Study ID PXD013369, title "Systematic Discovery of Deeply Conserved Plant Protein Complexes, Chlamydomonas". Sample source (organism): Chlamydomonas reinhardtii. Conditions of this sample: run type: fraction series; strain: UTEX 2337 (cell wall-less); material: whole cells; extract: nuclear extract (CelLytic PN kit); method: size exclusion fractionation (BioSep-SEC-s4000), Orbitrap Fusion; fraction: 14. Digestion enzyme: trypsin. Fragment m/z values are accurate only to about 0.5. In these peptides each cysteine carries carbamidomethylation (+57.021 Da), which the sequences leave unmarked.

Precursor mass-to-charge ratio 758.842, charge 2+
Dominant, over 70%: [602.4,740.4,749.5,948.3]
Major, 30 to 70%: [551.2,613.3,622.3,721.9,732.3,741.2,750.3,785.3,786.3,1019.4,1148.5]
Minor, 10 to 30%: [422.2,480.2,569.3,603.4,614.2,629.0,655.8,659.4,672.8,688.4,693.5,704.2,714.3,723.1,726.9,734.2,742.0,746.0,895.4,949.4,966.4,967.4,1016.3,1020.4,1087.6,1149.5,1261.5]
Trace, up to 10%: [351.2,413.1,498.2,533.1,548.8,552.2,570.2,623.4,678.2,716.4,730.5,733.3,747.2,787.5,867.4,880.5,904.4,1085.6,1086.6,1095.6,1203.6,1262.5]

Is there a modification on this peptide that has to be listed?
No, nothing to report.

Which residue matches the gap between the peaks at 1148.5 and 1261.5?
The gap comes to 113.0. The residue that fits is leucine or isoleucine (L/I), residue mass 113.1.

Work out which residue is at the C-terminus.
Arginine [R].

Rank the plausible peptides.
GPTLEAYYAECSR
How sure: firm, 99%

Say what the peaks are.
y3 = 422.2 | y4 = 551.2 | y5 = 622.3 | y6 = 785.3 | y7 = 948.3 | y8 = 1019.4 | y9 = 1148.5 | y10 = 1261.5 | y12(2+) = 730.5 | b5 = 498.2 | b6 = 569.3 | b7 = 732.3 | b8 = 895.4 | b9 = 966.4 | b10 = 1095.6 | b4-18 = 351.2 | b5-18 = 480.2 | b7-18 = 714.3 | a8 = 867.4 | prec-18(2+) = 749.5 | y4 isotope = 552.2 | b6 isotope = 570.2 | y5 isotope = 623.4 | b7 isotope = 733.3 | y6 isotope = 786.3 | y7 isotope = 949.4 | b9 isotope = 967.4 | y8 isotope = 1020.4 | y9 isotope = 1149.5 | y10 isotope = 1262.5

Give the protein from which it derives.
Peptidase M11 gametolysin domain-containing protein (CHLRE_14g621700v5, A0A2K3CY12), residues 214 to 226.

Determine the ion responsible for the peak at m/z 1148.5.
The peak at m/z 1148.5 is the ion y9, which here means the last 9 residues (EAYYAECSR), charge 1+.